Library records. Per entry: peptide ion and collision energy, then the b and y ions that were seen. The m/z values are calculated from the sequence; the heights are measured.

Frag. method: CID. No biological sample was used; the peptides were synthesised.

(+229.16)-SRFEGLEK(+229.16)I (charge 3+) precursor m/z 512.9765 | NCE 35
237.16 : 22 b2++ | 310.69 : 13 b3++ | 317.20 : 4 b1 | 366.25 : 9 y4++ | 375.21 : 100 b4++ | 394.76 : 4 y5++ | 403.72 : 26 b5++ | 459.28 : 22 y6++ | 460.26 : 48 b6++ | 473.30 : 9 b2
489.36 : 87 y2 | 524.78 : 52 b7++ | 610.86 : 9 y8++ | 618.40 : 70 y3 | 620.37 : 4 b3 | 703.41 : 13 b8++ | 731.49 : 13 y4 | 749.41 : 4 b4 | 788.51 : 61 y5 | 917.55 : 4 y6
919.52 : 9 b6 | 1048.56 : 4 b7 | 1064.62 : 4 y7

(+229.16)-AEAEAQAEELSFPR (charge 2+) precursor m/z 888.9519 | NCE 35
272.17 : 8 y2 | 301.21 : 18 b1 | 419.24 : 10 y3 | 430.25 : 54 b2 | 501.29 : 32 b3 | 506.27 : 17 y4 | 619.36 : 90 y5 | 630.33 : 92 b4 | 701.37 : 44 b5 | 748.40 : 72 y6
829.43 : 69 b6 | 877.44 : 15 y7 | 900.46 : 31 b7 | 948.48 : 45 y8 | 1029.51 : 71 b8 | 1076.54 : 26 y9 | 1147.57 : 100 y10 | 1158.55 : 74 b9 | 1271.63 : 32 b10 | 1276.62 : 44 y11
1347.65 : 86 y12 | 1358.66 : 22 b11 | 1476.70 : 47 y13 | 1505.73 : 9 b12 | 1602.78 : 7 b13

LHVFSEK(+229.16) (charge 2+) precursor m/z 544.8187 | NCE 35
251.15 : 62 b2 | 350.22 : 65 b3 | 376.28 : 17 y1 | 419.75 : 1 y5++ | 488.28 : 31 y6++ | 497.29 : 17 b4 | 505.32 : 17 y2 | 584.32 : 7 b5 | 592.35 : 39 y3 | 713.36 : 9 b6
739.42 : 100 y4 | 838.49 : 98 y5

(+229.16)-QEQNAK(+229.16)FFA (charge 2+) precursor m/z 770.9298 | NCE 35
358.23 : 15 b1 | 487.27 : 24 b2 | 579.34 : 76 b6++ | 615.33 : 11 b3 | 652.87 : 87 b7++ | 726.41 : 100 b8++ | 729.37 : 14 b4 | 741.45 : 13 y4 | 800.41 : 13 b5 | 812.49 : 11 y5
926.53 : 13 y6 | 1054.59 : 21 y7 | 1157.67 : 1 b6 | 1183.63 : 21 y8

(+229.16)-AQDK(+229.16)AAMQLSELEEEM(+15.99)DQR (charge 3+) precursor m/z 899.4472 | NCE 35
303.18 : 38 y2 | 522.32 : 12 b6++ | 544.29 : 44 b3 | 587.84 : 25 b7++ | 651.87 : 69 b8++ | 694.28 : 12 y5 | 708.41 : 50 b9++ | 751.92 : 25 b10++ | 761.84 : 6 y12++ | 816.45 : 56 b11++
823.33 : 12 y6 | 872.99 : 62 b12++ | 937.51 : 44 b13++ | 952.37 : 12 y7 | 1002.03 : 38 b14++ | 1065.45 : 12 y8 | 1066.55 : 38 b15++ | 1077.02 : 31 y16++ | 1174.67 : 6 b7 | 1194.49 : 6 y9
1198.57 : 100 y18++ | 1261.61 : 12 b18++ | 1281.53 : 12 y10

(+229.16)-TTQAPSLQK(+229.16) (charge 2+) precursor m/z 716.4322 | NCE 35
331.22 : 9 b1 | 376.28 : 24 y1 | 401.26 : 3 y5++ | 432.27 : 9 b2 | 436.77 : 2 y6++ | 504.33 : 17 y2 | 551.33 : 1 y8++ | 560.32 : 44 b3 | 617.42 : 8 y3 | 631.36 : 68 b4
704.45 : 11 y4 | 728.41 : 1 b5 | 801.50 : 100 y5 | 815.45 : 6 b6 | 872.54 : 31 y6 | 928.53 : 10 b7 | 1000.60 : 10 y7 | 1056.59 : 15 b8 | 1101.65 : 19 y8

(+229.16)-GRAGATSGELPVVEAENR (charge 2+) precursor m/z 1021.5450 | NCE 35
289.16 : 9 y2 | 418.20 : 1 y3 | 443.29 : 12 b2 | 489.24 : 57 y4 | 508.77 : 6 b9++ | 514.33 : 4 b3 | 565.31 : 15 b10++ | 571.35 : 4 b4 | 613.84 : 15 b11++ | 618.28 : 9 y5
642.39 : 4 b5 | 663.37 : 13 b12++ | 700.85 : 4 y13++ | 712.91 : 15 b13++ | 717.35 : 7 y6 | 736.37 : 4 y14++ | 743.44 : 4 b6 | 764.88 : 4 y15++ | 777.43 : 31 b14++ | 800.40 : 3 y16++
812.95 : 9 b15++ | 816.42 : 3 y7 | 830.47 : 4 b7 | 877.47 : 29 b16++ | 878.45 : 13 y17++ | 887.49 : 37 b8 | 913.47 : 40 y8 | 934.49 : 29 b17++ | 1016.53 : 7 b9 | 1026.56 : 43 y9
1129.62 : 41 b10 | 1155.60 : 7 y10 | 1212.62 : 15 y11 | 1226.67 : 4 b11 | 1299.65 : 15 y12 | 1325.74 : 19 b12 | 1400.70 : 7 y13 | 1424.81 : 25 b13 | 1471.74 : 4 y14 | 1528.76 : 18 y15
1553.85 : 100 b14 | 1599.80 : 34 y16 | 1624.89 : 12 b15 | 1753.93 : 79 b16 | 1755.90 : 1 y17 | 1867.97 : 32 b17